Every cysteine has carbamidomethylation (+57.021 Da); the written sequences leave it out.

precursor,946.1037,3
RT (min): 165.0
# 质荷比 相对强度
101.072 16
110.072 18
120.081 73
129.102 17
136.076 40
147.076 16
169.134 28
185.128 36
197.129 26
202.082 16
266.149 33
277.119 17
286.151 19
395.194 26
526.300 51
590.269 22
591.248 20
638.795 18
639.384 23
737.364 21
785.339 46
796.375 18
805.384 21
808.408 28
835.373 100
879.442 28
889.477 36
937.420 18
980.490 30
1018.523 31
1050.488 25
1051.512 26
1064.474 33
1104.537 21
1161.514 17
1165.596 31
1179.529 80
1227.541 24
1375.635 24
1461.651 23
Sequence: ERPGSEEPPAEPVSFYTQPFSHYGQ (99%)
PTMs: none | Elemental formula: C128H178N32O42 | Monoisotopic mass: 2835.2776 Da | Error: +4.1 ppm | Bonds covered: 12 of 24 | Protein match: Aminopeptidase B (RNPEP, Q9H4A4) | Location: 96-120 | Organism: Homo sapiens
Fragment assignments: y7 (835.373); b11 (1179.529); imm F (120.081); b7 (785.339); imm Y (136.076); internal-PPA (266.149); y9 (1064.474); internal-PV-28 (169.134); internal-PV (197.129); internal-EPPA (395.194); b10 (1050.488); b13 (1375.635); y10 (1227.541); y12 (1461.651); b11^2+ (590.269); b15^2+ (805.384); y5 (591.248); b2 (286.151); imm H (110.072); b15-18^2+ (796.375); b12^2+ (638.795); b17^2+ (937.420); b11-18 (1161.514); y1 (147.076); imm Q (101.072)

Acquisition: Source organism: Homo sapiens. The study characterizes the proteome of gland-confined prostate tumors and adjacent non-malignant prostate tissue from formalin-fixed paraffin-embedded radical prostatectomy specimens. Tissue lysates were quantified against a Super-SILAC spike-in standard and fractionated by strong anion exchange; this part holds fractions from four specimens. Experimental condition: material: prostate tissue (FFPE); method: Super-SILAC spike-in, Q Exactive; extract: whole cell protein extract, FASP, SAX fractionated. Fragmented using HCD.